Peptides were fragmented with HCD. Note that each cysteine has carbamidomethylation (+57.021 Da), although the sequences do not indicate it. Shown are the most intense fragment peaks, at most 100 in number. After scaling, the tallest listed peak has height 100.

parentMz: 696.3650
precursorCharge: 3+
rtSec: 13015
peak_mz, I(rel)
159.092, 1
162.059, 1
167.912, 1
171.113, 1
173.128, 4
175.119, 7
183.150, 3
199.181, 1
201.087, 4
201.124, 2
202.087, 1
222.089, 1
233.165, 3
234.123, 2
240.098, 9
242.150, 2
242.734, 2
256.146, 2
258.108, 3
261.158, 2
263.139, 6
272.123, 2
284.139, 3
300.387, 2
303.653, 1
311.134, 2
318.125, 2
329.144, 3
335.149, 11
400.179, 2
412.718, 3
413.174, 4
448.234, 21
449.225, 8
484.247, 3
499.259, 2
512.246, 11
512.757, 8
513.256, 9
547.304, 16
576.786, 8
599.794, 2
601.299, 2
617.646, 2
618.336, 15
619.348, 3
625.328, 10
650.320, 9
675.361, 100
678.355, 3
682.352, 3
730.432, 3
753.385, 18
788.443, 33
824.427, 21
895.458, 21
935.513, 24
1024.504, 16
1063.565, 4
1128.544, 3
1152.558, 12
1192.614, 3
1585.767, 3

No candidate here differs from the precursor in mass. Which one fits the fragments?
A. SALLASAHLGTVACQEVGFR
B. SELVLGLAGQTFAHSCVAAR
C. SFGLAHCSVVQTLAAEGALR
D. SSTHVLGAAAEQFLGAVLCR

Answer: D

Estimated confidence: 99%
Ion assignments:
y1 175.119
y2 335.149
y3 448.234
y4 547.304
y5 618.336
y6 675.361
y7 788.443
y8 935.513
y9 1063.565
y10 1192.614
b4 413.174
b5 512.246
b6 625.328
b7 682.352
b8 753.385
b9 824.427
b9++ 412.718
b10 895.458
b11 1024.504
b11++ 512.757
b12 1152.558
b12++ 576.786
b13++ 650.320
y2-NH3 318.125
b3-H2O 258.108
int LG 171.113
int AE 201.087
int FL-CO 233.165
int LGA 242.150
int FL 261.158
int AAE 272.123
int AEQ-H2O 311.134
int AEQ 329.144
int AAEQ 400.179
b11++ isotope 513.256